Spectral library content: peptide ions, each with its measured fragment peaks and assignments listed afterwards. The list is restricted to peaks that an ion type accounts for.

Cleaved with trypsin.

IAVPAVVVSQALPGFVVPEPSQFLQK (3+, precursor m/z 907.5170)
120.081 22 Imm-F
147.113 6 y1
268.166 7 y4++
302.150 18 int PGF
367.235 9 int VPAV
401.219 19 int PGFV
452.289 5 b5
466.304 7 int PAVVV
500.289 10 int PGFVV
551.357 10 b6
650.423 11 b7
686.311 6 int PEPSQF
749.500 4 b8
847.468 53 y7
976.511 6 y8
1035.621 19 b11
1073.562 100 y9
1172.631 16 y10
1271.687 6 y11
1572.838 10 y14
Confidence in the match: 0.99

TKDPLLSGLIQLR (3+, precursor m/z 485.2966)
175.119 31 y1
265.172 15 y4++
269.152 12 b5-H2O++
416.261 52 y3
529.346 79 y4
642.434 11 y5
682.431 12 y6-NH3
699.461 45 y6
786.481 100 y7
812.441 15 b8
Confidence in the match: 0.99

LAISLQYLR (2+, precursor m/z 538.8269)
136.075 3 Imm-Y
157.133 26 a2
173.129 7 int IS-CO
175.119 10 y1
185.128 25 b2
201.123 8 int IS
242.150 2 int LQ
288.202 2 y2
329.182 2 int SLQ
367.236 3 b4-H2O
451.267 8 y3
579.325 21 y4
692.409 24 y5
761.425 4 y6-H2O
779.441 100 y6
875.504 2 y7-NH3
892.525 55 y7
963.563 27 y8
Confidence in the match: 0.99